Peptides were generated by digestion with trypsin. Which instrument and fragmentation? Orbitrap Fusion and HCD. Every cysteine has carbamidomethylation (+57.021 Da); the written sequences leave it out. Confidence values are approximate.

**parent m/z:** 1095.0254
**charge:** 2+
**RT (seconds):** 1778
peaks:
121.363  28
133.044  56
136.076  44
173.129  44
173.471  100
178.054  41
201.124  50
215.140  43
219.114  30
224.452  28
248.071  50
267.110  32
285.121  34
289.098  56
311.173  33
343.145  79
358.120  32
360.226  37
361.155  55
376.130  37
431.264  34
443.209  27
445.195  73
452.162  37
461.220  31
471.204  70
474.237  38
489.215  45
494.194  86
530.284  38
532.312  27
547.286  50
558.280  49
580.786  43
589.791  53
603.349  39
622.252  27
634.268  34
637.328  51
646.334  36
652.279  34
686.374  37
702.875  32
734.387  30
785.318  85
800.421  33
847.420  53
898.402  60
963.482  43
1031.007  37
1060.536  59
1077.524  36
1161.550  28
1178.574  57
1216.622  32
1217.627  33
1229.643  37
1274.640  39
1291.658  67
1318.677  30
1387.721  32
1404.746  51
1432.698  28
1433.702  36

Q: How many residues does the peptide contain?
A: 19 residues.

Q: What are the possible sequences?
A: ITDDLKNYNTILYGACSID
Probability: 99%
Other possibilities: none in contention

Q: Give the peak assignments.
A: 494.194: y4; 622.252: y6; 785.318: y7; 898.402: y8; 215.140: b2; 445.195: b4; 558.280: b5; 686.374: b6; 800.421: b7; 963.482: b8; 1077.524: b9; 1178.574: b10; 589.791: b10(2+); 1291.658: b11; 646.334: b11(2+); 1404.746: b12; 702.875: b12(2+); 1161.550: b10-17; 580.786: b10-18(2+); 1274.640: b11-17; 637.328: b11-18(2+); 1387.721: b12-17; 530.284: a5; 289.098: int(GAC); 343.145: int(CSI-18); 361.155: int(CSI); 376.130: int(GACS); 452.162: int(YGAC); 133.044: immonium C(cam); 136.076: immonium Y

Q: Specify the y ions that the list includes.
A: y4, y6, y7 and y8.

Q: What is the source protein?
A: Uncharacterized protein (kuste3558, Q1Q2S9, Kuenenia stuttgartiensis), residues 384 to 402; the same sequence is also encoded elsewhere (other genes: 2).

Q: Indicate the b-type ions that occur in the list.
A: b2, b4, b5, b6, b7, b8, b9, b10, b11 and b12.

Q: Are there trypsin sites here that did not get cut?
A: No cut occurred after K6, so the count is 1.